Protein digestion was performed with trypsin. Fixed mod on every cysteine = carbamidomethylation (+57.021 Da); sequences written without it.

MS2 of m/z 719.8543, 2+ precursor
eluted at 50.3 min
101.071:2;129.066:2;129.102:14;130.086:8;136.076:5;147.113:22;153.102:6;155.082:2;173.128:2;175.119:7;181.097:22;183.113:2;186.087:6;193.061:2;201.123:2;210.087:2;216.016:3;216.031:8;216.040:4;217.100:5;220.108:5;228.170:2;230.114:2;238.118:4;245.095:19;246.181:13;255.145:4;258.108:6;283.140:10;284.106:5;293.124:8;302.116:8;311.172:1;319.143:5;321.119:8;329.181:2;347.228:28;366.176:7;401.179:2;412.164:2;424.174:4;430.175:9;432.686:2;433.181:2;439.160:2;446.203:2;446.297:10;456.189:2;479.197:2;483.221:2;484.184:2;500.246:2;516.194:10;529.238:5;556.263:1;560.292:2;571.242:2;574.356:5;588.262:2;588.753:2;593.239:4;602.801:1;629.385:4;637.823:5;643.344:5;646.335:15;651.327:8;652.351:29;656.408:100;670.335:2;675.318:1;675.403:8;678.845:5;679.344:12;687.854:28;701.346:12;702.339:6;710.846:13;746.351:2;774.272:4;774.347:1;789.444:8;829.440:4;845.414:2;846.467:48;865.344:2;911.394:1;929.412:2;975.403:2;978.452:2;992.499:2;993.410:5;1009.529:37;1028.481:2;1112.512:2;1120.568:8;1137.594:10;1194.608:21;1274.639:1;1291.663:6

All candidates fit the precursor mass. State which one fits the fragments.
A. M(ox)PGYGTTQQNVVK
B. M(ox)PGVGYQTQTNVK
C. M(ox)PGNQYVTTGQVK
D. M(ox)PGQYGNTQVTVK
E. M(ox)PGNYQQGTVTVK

D fits best.

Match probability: 99%
Matched peaks: 101.071 immonium Q; 129.102 y1-H2O; 130.086 y1-NH3; 136.076 immonium Y; 147.113 y1; 155.082 internal-PG; 173.128 internal-VT-CO; 181.097 b2-CH4SO; 183.113 internal-VT-H2O; 186.087 internal-GQ; 201.123 internal-VT; 217.100 a2; 228.170 y2-H2O; 230.114 internal-TQ; 238.118 b3-CH4SO; 245.095 b2; 246.181 y2; 283.140 internal-PGQ; 284.106 b3-H2O; 302.116 b3; 311.172 internal-TQV-H2O; 329.181 internal-TQV; 347.228 y3; 366.176 b4-CH4SO; 401.179 internal-GNTQ; 412.164 b4-H2O; 430.175 b4; 446.203 internal-PGQY; 446.297 y4; 529.238 b5-CH4SO; 560.292 y10-H2O++; 574.356 y5; 593.239 b5; 637.823 y12-NH3++; 646.335 y12++; 675.403 y6; 687.854 prec-CH4SO++; 710.846 prec-H2O++; 789.444 y7; 829.440 y8-NH3; 846.467 y8; 865.344 b8; 929.412 b9-CH4SO; 975.403 b9-H2O; 992.499 y9-NH3; 993.410 b9; 1009.529 y9; 1028.481 b10-CH4SO; 1120.568 y10-NH3; 1137.594 y10; 1194.608 y11; 1274.639 y12-NH3; 1291.663 y12